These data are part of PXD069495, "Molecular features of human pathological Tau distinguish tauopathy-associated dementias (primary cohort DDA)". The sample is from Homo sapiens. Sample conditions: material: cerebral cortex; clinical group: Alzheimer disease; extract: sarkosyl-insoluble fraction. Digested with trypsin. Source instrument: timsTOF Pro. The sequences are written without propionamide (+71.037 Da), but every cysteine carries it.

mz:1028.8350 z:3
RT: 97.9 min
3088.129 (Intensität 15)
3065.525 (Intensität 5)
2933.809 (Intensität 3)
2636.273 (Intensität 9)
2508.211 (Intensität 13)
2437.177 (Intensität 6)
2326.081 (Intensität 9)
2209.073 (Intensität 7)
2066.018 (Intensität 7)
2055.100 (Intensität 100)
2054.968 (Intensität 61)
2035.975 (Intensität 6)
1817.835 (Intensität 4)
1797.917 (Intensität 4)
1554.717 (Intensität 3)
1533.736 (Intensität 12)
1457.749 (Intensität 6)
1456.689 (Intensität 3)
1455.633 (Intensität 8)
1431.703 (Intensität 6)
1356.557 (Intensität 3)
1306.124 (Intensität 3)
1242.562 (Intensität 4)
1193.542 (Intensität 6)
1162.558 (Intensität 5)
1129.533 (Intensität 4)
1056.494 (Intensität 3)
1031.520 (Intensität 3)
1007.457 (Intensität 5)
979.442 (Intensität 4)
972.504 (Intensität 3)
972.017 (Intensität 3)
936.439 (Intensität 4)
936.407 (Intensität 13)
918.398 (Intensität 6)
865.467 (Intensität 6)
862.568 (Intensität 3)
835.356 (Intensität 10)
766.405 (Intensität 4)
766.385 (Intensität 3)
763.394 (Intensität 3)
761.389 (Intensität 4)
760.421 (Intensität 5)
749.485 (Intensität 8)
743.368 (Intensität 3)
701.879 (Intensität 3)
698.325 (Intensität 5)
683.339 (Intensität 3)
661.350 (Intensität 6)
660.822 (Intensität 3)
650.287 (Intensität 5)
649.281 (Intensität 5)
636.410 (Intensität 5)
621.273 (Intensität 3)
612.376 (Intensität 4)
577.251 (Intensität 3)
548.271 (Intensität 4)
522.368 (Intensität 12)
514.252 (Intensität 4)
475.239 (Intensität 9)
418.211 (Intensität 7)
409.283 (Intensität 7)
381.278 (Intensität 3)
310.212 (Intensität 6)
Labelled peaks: y3 418.211, y4 475.239, b5 577.251, y10^2+ 621.273, y5 649.281, b7-H2O 743.368, b7 761.389, y6 835.356, y7-H2O 918.398, y7 936.407, y8 1007.457, y21^2+ 1162.558, y11 1356.557, b14 1431.703, y12 1455.633, y26^2+ 1456.689, y13 1554.717, y20 2209.073, y22 2437.177, y23 2508.211
Best candidate: TAFQEALDAAGDKLVVVDFSATWCGPCK
Assignment confidence: 99%
Modified residues: only the fixed ones
Elemental formula: C137H210N34O43S2
Calculated monoisotopic mass: 3083.4732 Da
Precursor mass error: +3.2 ppm
Backbone bonds with an ion: 16 of 27
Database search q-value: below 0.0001
Precursor neutral mass: 3083.483 Da
Order not fixed by the main ion series: T1-A2, F3-E5, A9-L14, F19-S20, P26-K28